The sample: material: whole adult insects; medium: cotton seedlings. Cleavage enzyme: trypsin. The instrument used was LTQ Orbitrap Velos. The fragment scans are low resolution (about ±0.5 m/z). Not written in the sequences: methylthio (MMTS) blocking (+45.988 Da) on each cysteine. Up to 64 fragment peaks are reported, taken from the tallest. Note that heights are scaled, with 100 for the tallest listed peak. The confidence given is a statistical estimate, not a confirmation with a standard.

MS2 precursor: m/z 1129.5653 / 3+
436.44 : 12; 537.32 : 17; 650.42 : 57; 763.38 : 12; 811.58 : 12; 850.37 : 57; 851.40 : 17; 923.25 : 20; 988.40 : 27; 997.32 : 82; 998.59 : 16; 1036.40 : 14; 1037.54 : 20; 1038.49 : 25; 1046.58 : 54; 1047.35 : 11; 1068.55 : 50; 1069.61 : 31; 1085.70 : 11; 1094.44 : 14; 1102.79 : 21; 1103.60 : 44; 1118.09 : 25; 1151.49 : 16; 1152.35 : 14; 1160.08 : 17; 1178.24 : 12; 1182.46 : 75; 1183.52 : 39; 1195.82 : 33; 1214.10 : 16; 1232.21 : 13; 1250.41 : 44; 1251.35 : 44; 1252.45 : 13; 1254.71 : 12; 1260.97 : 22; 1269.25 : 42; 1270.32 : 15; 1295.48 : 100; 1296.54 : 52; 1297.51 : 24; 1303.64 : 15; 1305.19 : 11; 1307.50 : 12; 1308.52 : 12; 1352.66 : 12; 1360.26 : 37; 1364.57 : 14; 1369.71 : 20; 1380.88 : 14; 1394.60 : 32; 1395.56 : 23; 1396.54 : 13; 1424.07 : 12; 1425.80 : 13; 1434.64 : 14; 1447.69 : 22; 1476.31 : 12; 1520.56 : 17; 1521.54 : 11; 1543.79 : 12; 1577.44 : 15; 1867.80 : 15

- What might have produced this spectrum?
  LHGGEPANFLDVGGGVTENQVLNAFSILTSDSK
Confidence: firm, 99%

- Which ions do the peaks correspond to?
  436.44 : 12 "none"; 537.32 : 17 "y5"; 650.42 : 57 "y6"; 763.38 : 12 "y7"; 811.58 : 12 "b17^2+"; 850.37 : 57 "y8"; 851.40 : 17 "y8 13C"; 923.25 : 20 "b9"; 988.40 : 27 "none"; 997.32 : 82 "y9"; 998.59 : 16 "none"; 1036.40 : 14 "b10"; 1037.54 : 20 "b21-H2O^2+"; 1038.49 : 25 "none"; 1046.58 : 54 "b21^2+"; 1047.35 : 11 "none"; 1068.55 : 50 "y10"; 1069.61 : 31 "y10 13C"; 1085.70 : 11 "none"; 1094.44 : 14 "none"; 1102.79 : 21 "b22^2+"; 1103.60 : 44 "none"; 1118.09 : 25 "none"; 1151.49 : 16 "b11"; 1152.35 : 14 "b11 13C"; 1160.08 : 17 "b23^2+"; 1178.24 : 12 "none"; 1182.46 : 75 "y11"; 1183.52 : 39 "y11 13C"; 1195.82 : 33 "b24^2+"; 1214.10 : 16 "none"; 1232.21 : 13 "none"; 1250.41 : 44 "b12"; 1251.35 : 44 "b12 13C"; 1252.45 : 13 "none"; 1254.71 : 12 "none"; 1260.97 : 22 "none"; 1269.25 : 42 "b25^2+"; 1270.32 : 15 "none"; 1295.48 : 100 "y12"; 1296.54 : 52 "y12 13C"; 1297.51 : 24 "none"; 1303.64 : 15 "b26-H2O^2+"; 1305.19 : 11 "none"; 1307.50 : 12 "b13"; 1308.52 : 12 "b13 13C"; 1352.66 : 12 "none"; 1360.26 : 37 "b27-H2O^2+"; 1364.57 : 14 "b14"; 1369.71 : 20 "none"; 1380.88 : 14 "none"; 1394.60 : 32 "y13"; 1395.56 : 23 "y13 13C"; 1396.54 : 13 "none"; 1424.07 : 12 "none"; 1425.80 : 13 "b28^2+"; 1434.64 : 14 "none"; 1447.69 : 22 "y28^2+"; 1476.31 : 12 "b29^2+"; 1520.56 : 17 "b16"; 1521.54 : 11 "b16 13C"; 1543.79 : 12 "none"; 1577.44 : 15 "b31^2+"; 1867.80 : 15 "none"